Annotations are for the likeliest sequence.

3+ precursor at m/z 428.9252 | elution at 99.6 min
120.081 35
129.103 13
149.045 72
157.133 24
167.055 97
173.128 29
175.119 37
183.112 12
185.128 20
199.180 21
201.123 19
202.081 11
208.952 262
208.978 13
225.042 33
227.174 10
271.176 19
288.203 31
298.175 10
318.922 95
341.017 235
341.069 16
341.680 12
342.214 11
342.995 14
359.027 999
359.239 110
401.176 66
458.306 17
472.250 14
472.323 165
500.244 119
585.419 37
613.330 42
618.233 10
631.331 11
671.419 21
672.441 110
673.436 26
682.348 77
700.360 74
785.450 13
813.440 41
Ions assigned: 175.119 = y1 | 288.203 = y2 | 359.239 = y3 | 472.323 = y4 | 672.441 = y6 | 401.176 = b3 | 500.244 = b4 | 613.330 = b5 | 700.360 = b6 | 813.440 = b7 | 271.176 = y2-NH3 | 342.214 = y3-NH3 | 682.348 = b6-H2O | 341.680 = b6-H2O++ | 472.250 = a4 | 785.450 = a7
Possible sequences:
  RDEVLSLLALR - 99%
Modified residues: none; Molecular formula: C56H101N17O17; Monoisotopic mass: 1283.7561 Da; Error: -1.8 ppm; Share of listed intensity explained: 30%; Bond coverage: 8 of 10; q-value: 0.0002; Neutral mass: 1283.754 Da; Residues whose order the peaks leave open: R1-E3

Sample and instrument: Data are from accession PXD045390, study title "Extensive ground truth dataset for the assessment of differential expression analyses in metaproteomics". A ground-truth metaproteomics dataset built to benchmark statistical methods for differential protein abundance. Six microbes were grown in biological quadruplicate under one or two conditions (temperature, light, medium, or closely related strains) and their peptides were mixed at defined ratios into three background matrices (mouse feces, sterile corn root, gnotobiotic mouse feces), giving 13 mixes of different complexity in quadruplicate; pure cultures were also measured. Peptides were generated by digestion with trypsin. Acquired on Orbitrap Exploris 480 with HCD.